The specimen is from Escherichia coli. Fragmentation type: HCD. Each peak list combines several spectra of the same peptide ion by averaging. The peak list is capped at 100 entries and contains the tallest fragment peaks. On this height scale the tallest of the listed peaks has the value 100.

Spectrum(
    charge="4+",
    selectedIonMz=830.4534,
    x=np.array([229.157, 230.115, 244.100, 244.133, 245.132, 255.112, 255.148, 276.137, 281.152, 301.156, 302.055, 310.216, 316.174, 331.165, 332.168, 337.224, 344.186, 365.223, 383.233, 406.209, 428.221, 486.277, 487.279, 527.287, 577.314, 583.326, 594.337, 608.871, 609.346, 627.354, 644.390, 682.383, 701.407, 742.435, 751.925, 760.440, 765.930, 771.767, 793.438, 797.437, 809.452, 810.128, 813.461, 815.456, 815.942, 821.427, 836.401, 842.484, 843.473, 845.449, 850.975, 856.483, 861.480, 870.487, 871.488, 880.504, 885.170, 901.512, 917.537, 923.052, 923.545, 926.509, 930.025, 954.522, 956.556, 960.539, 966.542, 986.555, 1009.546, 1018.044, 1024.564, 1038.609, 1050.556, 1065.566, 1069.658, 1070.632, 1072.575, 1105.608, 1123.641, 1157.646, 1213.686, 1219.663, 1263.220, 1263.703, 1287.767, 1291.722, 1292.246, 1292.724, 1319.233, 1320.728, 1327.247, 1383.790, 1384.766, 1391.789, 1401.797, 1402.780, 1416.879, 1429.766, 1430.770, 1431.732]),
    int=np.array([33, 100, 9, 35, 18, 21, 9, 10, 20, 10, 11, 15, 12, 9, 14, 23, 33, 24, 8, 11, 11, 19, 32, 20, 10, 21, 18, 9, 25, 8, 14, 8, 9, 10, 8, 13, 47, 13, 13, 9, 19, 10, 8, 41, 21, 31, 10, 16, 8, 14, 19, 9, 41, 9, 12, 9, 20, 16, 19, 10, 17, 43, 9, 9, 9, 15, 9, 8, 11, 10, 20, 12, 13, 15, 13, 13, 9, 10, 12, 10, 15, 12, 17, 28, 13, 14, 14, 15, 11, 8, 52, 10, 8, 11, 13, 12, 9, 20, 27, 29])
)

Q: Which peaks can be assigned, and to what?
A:
m/z 281.152: y2 +VY
m/z 845.449: y18++
m/z 760.440: b7
m/z 956.556: b9 +PV
m/z 1069.658: b10 +I
m/z 608.871: b11++ +F
m/z 1287.767: b12 +A
m/z 644.390: b12++
m/z 1401.797: b13 +N
m/z 701.407: b13++
m/z 765.930: b14++ +E
m/z 815.456: b15++ +V
m/z 850.975: b16++ +A
m/z 901.512: b17++ +T
m/z 930.025: b18++ +G
m/z 986.555: b19++ +L
m/z 771.767: b22+++ +FGH
m/z 1213.686: b23++ +L
m/z 809.452: b23+++
m/z 1263.220: b24++ +V
m/z 842.484: b24+++
m/z 1291.722: b25++ +G
m/z 861.480: b25+++
m/z 1327.247: b26++ +A
m/z 885.170: b26+++
m/z 1383.790: b27++ +I
m/z 742.435: b7-H2O
m/z 1384.766: b13-NH3
m/z 230.115: internal ATG
m/z 244.133: internal GSV
m/z 301.156: internal GGSV
m/z 310.216: internal PVI
m/z 1263.703: b24++ isotope
m/z 1402.780: b13 isotope

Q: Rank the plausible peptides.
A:
1. KLSTMKAPVIFANEVATGLFGHLVGAIAGGSVY | 99%